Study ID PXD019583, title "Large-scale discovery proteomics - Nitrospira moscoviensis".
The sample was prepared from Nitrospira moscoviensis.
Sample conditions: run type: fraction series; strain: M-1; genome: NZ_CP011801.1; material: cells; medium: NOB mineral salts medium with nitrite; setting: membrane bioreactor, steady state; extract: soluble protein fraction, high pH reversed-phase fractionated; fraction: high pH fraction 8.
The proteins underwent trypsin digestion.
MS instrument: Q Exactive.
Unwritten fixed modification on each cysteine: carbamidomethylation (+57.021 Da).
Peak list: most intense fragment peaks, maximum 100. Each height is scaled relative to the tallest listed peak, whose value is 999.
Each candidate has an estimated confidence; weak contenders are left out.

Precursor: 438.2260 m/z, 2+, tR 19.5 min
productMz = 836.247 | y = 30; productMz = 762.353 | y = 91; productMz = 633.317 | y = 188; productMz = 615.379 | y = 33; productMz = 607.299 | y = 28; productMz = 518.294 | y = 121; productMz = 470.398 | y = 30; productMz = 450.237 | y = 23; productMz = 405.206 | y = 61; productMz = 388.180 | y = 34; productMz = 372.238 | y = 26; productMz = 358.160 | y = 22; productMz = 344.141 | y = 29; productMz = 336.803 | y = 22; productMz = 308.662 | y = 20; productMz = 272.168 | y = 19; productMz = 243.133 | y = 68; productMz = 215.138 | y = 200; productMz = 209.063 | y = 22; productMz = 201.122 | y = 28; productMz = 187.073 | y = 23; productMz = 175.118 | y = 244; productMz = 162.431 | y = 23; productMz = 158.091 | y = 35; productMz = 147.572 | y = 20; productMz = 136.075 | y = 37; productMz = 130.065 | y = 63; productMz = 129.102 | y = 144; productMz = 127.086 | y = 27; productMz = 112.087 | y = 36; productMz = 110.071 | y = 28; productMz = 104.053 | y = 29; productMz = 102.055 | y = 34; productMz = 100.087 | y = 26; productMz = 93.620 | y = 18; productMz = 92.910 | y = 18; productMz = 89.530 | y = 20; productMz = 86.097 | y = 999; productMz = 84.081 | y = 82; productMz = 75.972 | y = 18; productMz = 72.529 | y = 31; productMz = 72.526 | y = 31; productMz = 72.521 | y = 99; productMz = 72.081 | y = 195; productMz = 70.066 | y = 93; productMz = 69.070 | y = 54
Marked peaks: {"imm(L/I)": 86.097, "imm(E)": 102.055, "imm(R-NH3)": 112.087, "y1-NH3+": 158.091, "y1+": 175.118, "a2+": 215.138, "b2+": 243.133, "b3+": 358.160, "y3-NH3+": 388.180, "y3+": 405.206, "y4+": 518.294, "y5+": 633.317, "y6+": 762.353}
Rank 1: LEDITER, likely, 65% / IEDITER, unlikely, 35%
The sequence fits with Ile and with Leu.
Precursor neutral mass: 874.437 Da